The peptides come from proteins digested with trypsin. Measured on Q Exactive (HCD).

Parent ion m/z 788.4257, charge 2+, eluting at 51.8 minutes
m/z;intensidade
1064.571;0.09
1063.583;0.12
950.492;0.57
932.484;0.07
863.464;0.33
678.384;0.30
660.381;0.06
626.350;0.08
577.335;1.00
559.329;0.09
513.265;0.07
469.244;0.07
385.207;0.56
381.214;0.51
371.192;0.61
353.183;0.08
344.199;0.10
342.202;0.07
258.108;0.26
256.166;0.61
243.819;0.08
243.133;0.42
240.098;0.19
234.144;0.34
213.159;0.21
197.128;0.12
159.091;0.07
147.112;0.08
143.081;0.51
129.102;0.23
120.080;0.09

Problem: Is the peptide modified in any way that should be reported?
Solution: Yes. To report: carbamylation on the N-terminus.

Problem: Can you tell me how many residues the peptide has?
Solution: Number of residues: 14.

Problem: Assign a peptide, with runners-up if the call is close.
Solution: [+43.0058]-VLEQLSGQTPVFSK, high, 90%

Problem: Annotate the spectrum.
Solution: y1+ at 147.112, y2+ at 234.144, y3+ at 381.214, y5+ at 577.335, y6+ at 678.384, y8+ at 863.464, y9+ at 950.492, y10+ at 1063.583, b1+ at 143.081, b2+ at 256.166, b3+ at 385.207, b4+ at 513.265, b5+ at 626.350, y1-H2O+ at 129.102, y5-H2O+ at 559.329, y6-H2O+ at 660.381, y9-H2O+ at 932.484, internal PV at 197.128, internal EQ-H2O at 240.098, internal LE at 243.133, internal EQ at 258.108, internal LEQ-H2O at 353.183, internal LEQ at 371.192, immonium F at 120.080

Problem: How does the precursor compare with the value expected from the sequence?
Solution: Calc. m/z 788.4225, error +4.1 ppm.